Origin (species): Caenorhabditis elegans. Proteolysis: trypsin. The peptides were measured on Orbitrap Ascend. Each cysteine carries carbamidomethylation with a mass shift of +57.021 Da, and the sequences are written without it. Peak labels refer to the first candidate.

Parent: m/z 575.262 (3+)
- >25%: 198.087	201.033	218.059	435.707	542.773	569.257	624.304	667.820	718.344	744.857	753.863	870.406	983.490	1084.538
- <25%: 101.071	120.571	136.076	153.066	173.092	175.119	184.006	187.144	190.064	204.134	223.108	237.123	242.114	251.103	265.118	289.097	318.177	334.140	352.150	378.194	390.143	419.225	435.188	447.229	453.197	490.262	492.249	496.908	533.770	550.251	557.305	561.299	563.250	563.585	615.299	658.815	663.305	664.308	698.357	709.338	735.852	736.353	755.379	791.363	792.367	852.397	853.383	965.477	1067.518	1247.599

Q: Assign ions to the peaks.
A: 136.076 Imm-Y, 173.092 int AT, 190.064 a2, 204.134 y2, 218.059 b2, 223.108 int SY-CO, 237.123 y5-NH3^2+, 251.103 int SY, 265.118 int YT, 289.097 b3, 318.177 y3, 334.140 int TSY-H2O, 352.150 int TSY, 378.194 y8^2+, 390.143 b4, 419.225 y4, 435.707 y9^2+, 453.197 int TSYT, 490.262 y5, 492.249 y10^2+, 533.770 y11-H2O^2+, 542.773 y11^2+, 561.299 y6, 569.257 p-H2O^3+, 615.299 y12-H2O^2+, 624.304 y12^2+, 658.815 y13-H2O^2+, 667.820 y13^2+, 698.357 y7, 709.338 y14-H2O^2+, 718.344 y14^2+, 744.857 y15-H2O^2+, 753.863 y15^2+, 755.379 y8, 852.397 y9-H2O, 853.383 y9-NH3, 870.406 y9, 965.477 y10-H2O, 983.490 y10, 1067.518 y11-NH3, 1084.538 y11, 1247.599 y12

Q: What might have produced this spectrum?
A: GCATSYTLN[+0.9840]GHAATNGK
Confidence: near certain, 99%

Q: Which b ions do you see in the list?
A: b2, b3 and b4.

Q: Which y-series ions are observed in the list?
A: y2, y3, y4, y5, y6, y7, y8, y9, y10, y11, y12, y13, y14 and y15.

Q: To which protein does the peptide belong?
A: Mitotic chromosome and X-chromosome-associated protein mix-1 (mix-1, Q09591), residues 111 to 127.

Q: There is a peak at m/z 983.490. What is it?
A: The peak at m/z 983.490 is the ion y10, which here means the last 10 residues (LNGHAATNGK), charge 1+.